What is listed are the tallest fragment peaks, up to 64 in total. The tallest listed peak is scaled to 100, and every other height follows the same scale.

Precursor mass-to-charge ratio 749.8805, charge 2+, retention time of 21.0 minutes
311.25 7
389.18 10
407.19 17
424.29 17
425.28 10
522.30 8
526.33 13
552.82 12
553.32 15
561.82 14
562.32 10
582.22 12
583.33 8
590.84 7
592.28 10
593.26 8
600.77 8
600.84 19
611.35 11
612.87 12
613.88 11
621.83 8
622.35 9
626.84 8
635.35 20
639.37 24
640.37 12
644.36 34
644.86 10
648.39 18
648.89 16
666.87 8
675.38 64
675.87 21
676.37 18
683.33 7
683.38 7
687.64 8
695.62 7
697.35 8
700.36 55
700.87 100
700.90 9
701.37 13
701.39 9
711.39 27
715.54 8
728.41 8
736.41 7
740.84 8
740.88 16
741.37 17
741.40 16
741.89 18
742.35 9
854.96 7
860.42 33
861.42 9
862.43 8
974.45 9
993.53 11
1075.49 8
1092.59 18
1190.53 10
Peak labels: 407.19 [y3], 635.35 [y5], 860.42 [y7], 974.45 [y8], 1075.49 [y9], 700.36 [y12 2+], 424.29 [b4], 639.37 [b6], 736.41 [b7], 993.53 [b9], 1092.59 [b10], 675.38 [b12 2+], 389.18 [y3-H2O], 622.35 [b6-NH3], 740.88 [precursor-H2O 2+], 640.37 [b6 13C], 861.42 [y7 13C]
Match: VPLNTNPKEVQEM - 99%
Formula: C64H107N17O22S
Calculated monoisotopic mass: 1497.7497 Da
Precursor error: -2.2 ppm
Backbone bonds with an ion: 9 of 12
Measured neutral mass: 1497.746 Da
Cleavage: one end was not made by the enzyme

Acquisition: Organism: Homo sapiens. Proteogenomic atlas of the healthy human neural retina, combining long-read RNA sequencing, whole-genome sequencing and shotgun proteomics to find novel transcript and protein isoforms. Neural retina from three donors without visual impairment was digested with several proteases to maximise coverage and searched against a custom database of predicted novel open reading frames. The sample: material: neural retina; clinical group: healthy (no visual impairment). Proteins were proteolysed with chymotrypsin. Instrument for these spectra: timsTOF Pro 2. Low-resolution MS/MS; allow 0.5 m/z on fragment masses.